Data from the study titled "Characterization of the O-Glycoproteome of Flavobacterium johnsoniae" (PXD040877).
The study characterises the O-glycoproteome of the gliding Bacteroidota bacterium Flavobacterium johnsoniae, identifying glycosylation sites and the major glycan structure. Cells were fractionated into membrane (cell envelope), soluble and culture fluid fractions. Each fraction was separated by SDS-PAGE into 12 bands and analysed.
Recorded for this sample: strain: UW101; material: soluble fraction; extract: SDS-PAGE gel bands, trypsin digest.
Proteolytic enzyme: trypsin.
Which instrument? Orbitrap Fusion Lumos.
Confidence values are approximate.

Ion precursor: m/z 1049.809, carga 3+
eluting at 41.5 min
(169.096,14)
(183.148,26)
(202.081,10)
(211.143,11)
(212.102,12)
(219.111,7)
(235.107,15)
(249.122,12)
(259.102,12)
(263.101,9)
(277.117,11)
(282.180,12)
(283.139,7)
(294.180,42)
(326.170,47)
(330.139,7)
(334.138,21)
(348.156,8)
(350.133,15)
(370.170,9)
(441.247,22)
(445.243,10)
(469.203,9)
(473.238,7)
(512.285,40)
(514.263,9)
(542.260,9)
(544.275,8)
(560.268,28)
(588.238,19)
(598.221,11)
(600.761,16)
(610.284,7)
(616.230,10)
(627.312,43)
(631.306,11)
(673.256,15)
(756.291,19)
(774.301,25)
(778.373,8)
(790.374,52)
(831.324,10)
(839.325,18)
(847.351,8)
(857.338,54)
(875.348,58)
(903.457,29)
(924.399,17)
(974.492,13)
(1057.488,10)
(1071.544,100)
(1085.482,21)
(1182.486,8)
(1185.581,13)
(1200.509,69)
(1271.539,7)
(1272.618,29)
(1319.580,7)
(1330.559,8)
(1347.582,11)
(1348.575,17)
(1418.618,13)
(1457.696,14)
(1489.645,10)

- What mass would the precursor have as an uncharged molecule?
  That works out to 3146.405 Da: (m/z − 1.00728) × 3.

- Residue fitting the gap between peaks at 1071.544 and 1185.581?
  Difference 114.037, in line with asparagine (N) (residue mass 114.043).

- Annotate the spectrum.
  169.096 -> internal PA; 183.148 -> internal PI-CO; 202.081 -> internal SN; 211.143 -> internal PI; 212.102 -> internal NP; 219.111 -> internal FA; 235.107 -> internal DF-CO; 249.122 -> a2; 259.102 -> internal SNG; 263.101 -> internal DF; 277.117 -> b2; 282.180 -> internal PAL; 283.139 -> internal NPA; 294.180 -> y2; 326.170 -> internal PID; 330.139 -> internal QSN; 334.138 -> internal DFA; 350.133 -> internal YDA; 370.170 -> internal SNPA; 441.247 -> y3; 445.243 -> internal PALY; 473.238 -> internal PIDF; 512.285 -> y4; 544.275 -> internal PIDFA; 560.268 -> internal PALYD; 588.238 -> a5; 598.221 -> b5-H2O; 600.761 -> b11^2+; 610.284 -> y5-NH3; 616.230 -> b5; 627.312 -> y5; 631.306 -> internal PALYDA; 673.256 -> b6; 756.291 -> b7-H2O; 774.301 -> b7; 790.374 -> y6; 847.351 -> a8; 857.338 -> b8-H2O; 875.348 -> b8; 903.457 -> y7; 974.492 -> y8; 1057.488 -> a10; 1071.544 -> y9; 1085.482 -> b10; 1185.581 -> y10; 1200.509 -> b11; 1272.618 -> y11; 1319.580 -> a12; 1347.582 -> b12; 1348.575 -> b12 isotope; 1418.618 -> b13; 1457.696 -> y13; 1489.645 -> b14

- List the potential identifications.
  FEDSHGTTPIDFAASNGQSNPALYDAFFK (prob. 99%)